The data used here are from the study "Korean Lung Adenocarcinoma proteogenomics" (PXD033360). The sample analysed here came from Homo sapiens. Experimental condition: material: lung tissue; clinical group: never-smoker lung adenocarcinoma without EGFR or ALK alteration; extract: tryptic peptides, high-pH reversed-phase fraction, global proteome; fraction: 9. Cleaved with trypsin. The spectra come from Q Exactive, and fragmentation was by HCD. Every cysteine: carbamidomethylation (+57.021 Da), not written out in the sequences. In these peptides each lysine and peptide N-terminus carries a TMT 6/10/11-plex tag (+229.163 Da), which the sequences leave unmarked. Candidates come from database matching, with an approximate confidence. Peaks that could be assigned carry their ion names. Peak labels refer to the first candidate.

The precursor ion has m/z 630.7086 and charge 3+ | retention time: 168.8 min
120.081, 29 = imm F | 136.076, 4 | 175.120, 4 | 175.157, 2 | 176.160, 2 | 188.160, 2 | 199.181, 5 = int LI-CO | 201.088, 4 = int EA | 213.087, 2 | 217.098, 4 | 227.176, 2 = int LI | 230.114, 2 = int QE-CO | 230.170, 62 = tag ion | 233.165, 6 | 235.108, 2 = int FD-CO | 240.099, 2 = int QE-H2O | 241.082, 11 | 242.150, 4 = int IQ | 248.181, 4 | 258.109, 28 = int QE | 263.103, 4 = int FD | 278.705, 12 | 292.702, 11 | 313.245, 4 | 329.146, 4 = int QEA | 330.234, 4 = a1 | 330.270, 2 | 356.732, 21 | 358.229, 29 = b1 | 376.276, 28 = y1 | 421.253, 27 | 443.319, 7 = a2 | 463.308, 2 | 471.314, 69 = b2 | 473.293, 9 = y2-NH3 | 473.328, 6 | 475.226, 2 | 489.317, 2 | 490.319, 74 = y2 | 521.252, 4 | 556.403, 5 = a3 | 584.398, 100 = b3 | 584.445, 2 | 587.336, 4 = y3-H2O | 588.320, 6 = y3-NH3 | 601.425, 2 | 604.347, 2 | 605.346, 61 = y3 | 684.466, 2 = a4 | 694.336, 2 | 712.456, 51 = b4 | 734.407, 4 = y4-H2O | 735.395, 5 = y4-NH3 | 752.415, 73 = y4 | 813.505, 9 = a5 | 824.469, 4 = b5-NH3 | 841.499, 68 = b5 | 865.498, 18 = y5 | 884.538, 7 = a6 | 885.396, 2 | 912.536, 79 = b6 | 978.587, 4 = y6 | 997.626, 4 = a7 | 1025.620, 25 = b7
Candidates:
  QLIQEALIFDNK 99%
Mods: only the fixed ones
Molecular formula: C81[13C]8H146N18[15N]2O24
Calculated monoisotopic mass: 1889.1028 Da
Share of listed intensity explained: 86%
Cleavages seen: 11 of 11
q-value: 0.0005
Precursor neutral mass: 1889.104 Da
Order taken from the database: none